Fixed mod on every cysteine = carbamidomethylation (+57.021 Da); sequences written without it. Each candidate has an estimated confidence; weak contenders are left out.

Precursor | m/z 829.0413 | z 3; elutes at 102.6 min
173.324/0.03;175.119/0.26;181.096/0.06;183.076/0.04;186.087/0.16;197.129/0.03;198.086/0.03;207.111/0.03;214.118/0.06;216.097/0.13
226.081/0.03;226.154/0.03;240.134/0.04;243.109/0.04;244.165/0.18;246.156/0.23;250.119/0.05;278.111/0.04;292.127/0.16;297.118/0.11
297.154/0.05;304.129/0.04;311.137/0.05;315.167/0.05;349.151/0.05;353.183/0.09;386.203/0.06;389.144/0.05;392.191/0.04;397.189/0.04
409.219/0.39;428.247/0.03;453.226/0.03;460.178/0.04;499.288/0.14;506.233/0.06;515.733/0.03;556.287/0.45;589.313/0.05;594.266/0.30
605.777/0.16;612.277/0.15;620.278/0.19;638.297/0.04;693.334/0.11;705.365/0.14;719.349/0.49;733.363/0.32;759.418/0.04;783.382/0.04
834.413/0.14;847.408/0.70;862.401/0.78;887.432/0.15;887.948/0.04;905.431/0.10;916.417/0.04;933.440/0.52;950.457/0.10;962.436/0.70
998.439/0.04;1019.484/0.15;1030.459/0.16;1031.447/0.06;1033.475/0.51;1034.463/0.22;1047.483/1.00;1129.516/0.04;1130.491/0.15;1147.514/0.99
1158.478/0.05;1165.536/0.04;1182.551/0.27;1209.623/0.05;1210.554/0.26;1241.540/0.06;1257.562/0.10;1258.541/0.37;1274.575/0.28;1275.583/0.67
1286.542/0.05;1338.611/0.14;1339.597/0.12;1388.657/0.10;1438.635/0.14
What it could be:
1) AYRDNLEANYQNADQYFYAR, probability 0.99
Modified residues: none | Chemical formula: C110H153N31O36 | Theoretical neutral mass: 2484.1095 Da | Precursor neutral mass: 2484.102 Da | Residues whose order the peaks leave open: A1-D4
Peak labels: 175.119 y1 | 186.087 internal AN | 207.111 a2 | 243.109 internal QN | 246.156 y2 | 250.119 internal NY-CO | 278.111 internal NY | 292.127 internal YQ | 311.137 internal YF | 349.151 internal ANY | 392.191 y3-NH3 | 409.219 y3 | 506.233 b4 | 515.733 b9-NH3++ | 556.287 y4 | 605.777 b10++ | 620.278 b5 | 638.297 y10++ | 705.365 a6 | 719.349 y5 | 733.363 b6 | 834.413 a7 | 847.408 y6 | 862.401 b7 | 916.417 b8-NH3 | 933.440 b8 | 962.436 y7 | 1019.484 a9 | 1030.459 b9-NH3 | 1033.475 y8 | 1047.483 b9 | 1130.491 y9-NH3 | 1147.514 y9 | 1182.551 a10 | 1210.554 b10 | 1257.562 y10-H2O | 1258.541 y10-NH3 | 1275.583 y10 | 1338.611 b11 | 1438.635 y11

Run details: The digesting enzyme was trypsin. Instrument used: Q Exactive Plus.